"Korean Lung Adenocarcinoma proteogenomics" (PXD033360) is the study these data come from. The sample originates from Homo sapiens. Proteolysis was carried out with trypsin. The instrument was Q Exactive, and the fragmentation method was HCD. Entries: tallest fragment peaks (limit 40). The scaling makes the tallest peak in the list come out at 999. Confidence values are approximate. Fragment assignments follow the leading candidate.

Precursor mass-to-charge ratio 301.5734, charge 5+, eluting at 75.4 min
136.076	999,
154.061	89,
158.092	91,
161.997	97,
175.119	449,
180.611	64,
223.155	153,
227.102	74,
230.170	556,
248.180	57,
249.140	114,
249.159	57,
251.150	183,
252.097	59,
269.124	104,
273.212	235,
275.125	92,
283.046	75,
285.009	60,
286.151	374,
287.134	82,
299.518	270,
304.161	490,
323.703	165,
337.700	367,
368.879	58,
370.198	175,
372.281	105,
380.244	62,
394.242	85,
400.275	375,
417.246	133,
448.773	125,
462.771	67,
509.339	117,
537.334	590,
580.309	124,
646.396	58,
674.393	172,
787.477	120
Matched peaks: 175.119 y1 | 304.161 y2 | 417.246 y3 | 580.309 y4 | 400.275 b2 | 537.334 b3 | 674.393 b4 | 337.700 b4²⁺ | 787.477 b5 | 394.242 b5²⁺ | 462.771 b6²⁺ | 158.092 y1-NH3 | 286.151 y2-H2O | 287.134 y2-NH3 | 273.212 a1 | 372.281 a2 | 509.339 a3 | 646.396 a4 | 223.155 int. HL-CO | 251.150 int. HL | 275.125 int. HH | 136.076 immonium Y | 230.170 intact tag
Best hit: (+229.16)-AVHHLHYIER (0.99)
Modifications: a TMT 6/10/11-plex tag on the N-terminus; Molecular formula: C66[13C]4H107N20[15N]O16; Error: -0.2 ppm; Backbone bonds with an ion: 8 of 9; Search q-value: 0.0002; From protein: Small ribosomal subunit protein uS5m (MRPS5, P82675); Location: 275-284; Precursor neutral mass: 1502.831 Da; Order not shown by the fragments: A1-V2